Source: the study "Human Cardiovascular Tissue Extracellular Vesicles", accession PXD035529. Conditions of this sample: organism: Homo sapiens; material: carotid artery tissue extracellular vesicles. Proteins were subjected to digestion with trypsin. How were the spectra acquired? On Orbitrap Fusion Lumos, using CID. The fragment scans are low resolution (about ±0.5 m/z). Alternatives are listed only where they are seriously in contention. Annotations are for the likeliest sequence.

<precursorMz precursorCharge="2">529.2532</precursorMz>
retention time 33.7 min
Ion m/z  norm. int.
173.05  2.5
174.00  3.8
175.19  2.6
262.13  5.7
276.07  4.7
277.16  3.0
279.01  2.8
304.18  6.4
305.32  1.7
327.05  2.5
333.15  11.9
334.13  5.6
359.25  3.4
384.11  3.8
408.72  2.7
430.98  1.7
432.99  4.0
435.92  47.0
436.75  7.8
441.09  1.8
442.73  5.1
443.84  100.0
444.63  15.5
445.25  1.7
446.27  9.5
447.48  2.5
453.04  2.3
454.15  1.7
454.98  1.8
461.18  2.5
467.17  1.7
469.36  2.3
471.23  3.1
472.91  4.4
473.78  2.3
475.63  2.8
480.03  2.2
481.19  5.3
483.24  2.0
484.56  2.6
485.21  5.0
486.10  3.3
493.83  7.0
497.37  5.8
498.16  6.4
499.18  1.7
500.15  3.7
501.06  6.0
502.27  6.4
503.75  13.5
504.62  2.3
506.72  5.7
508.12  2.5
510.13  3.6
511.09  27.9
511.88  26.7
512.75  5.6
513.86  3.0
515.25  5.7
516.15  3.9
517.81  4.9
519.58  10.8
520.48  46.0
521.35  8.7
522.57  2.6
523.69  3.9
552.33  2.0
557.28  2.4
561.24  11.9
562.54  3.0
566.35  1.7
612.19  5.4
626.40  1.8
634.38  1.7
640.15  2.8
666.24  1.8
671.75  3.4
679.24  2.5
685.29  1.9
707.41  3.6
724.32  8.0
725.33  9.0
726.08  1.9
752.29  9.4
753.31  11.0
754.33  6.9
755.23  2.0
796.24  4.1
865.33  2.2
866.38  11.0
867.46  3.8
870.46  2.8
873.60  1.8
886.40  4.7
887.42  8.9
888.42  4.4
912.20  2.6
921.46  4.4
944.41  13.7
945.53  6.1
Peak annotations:
* 262.13 = y2
* 333.15 = y3
* 446.27 = y4
* 561.24 = y5
* 724.32 = y6
* 887.42 = y7
* 944.41 = y8
* 612.19 = b5
* 725.33 = b6
* 865.33 = b8-H2O
* 866.38 = b8-NH3
* 520.48 = p-H2O++
* 867.46 = b8-NH3 iso1
* 888.42 = y7 iso1
* 945.53 = y8 iso1
Peptide call: LGYM[Dioxidation]DLASR
Conf.: 0.90
Modifications: dioxidation on M4
Matched intensity: 23%
Backbone bonds with an ion: 7 of 8
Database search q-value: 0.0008
Protein match: Leucyl-cystinyl aminopeptidase (LNPEP, Q9UIQ6)
Protein positions: 782-790
Species: Homo sapiens
Observed mass: 1056.492 Da
Stretches of unproven order: S8-R9